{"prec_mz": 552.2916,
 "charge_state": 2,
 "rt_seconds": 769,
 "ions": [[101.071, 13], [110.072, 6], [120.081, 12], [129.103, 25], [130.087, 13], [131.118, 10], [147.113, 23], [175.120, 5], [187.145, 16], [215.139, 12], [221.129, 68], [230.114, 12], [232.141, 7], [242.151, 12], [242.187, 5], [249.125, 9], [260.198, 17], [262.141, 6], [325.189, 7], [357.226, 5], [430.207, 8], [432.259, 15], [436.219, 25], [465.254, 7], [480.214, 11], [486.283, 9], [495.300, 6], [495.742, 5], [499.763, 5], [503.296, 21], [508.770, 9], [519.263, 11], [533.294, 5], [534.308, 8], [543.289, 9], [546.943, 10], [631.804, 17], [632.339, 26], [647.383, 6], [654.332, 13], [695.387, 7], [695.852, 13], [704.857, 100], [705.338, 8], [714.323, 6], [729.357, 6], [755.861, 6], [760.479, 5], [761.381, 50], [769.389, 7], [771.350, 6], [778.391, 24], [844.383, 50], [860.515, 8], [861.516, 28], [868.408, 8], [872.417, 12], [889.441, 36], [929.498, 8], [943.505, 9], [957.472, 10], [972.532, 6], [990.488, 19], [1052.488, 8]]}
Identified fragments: 175.120 (y1 +R), 232.141 (y2 +G), 432.259 (y4 +SL), 503.296 (y5 +A), 632.339 (y6 +E), 761.381 (y7 +E), 889.441 (y8 +Q), 990.488 (y9 +T), 215.139 (b2 +IT), 872.417 (y8-NH3), 436.219 (y8-H2O++), 325.189 (b3-H2O), 187.145 (a2), 543.289 (parent-H2O++), 101.071 (imm Q)
Call: ITQEEASLGR (0.99)
Chemical formula: C45H78N14O18
Calculated monoisotopic mass: 1102.5619 Da
Precursor error: +6.2 ppm
Explained intensity: 29%
Source protein: Uncharacterized protein (DVU_1581, Q72BQ3)
Protein positions: 51-60
Protein's organism: Nitratidesulfovibrio vulgaris
Neutral mass: 1102.569 Da
Order not shown by the fragments: S7-L8
Probable second peptide in the scan: TFTVRPSPGPHSMDK, charge 3, m/z 552.95; its peaks: 147.113 (y1), 249.125 (b2), 262.141 (y2), 480.214 (y4), 714.323 (y6), 771.350 (y7), 868.408 (y8), 943.505 (b9), 1052.488 (y10)

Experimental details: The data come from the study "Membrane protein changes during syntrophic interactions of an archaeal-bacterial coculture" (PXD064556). Organisms in this study: Nitratidesulfovibrio vulgaris str. Hildenborough and Methanococcus maripaludis S2. Experimental condition: material: whole cells; medium: CCMA medium, anaerobic, 37 °C; time: stationary phase. Cleavage enzyme: trypsin. Acquisition details: instrument Orbitrap Exploris 480, fragmentation HCD.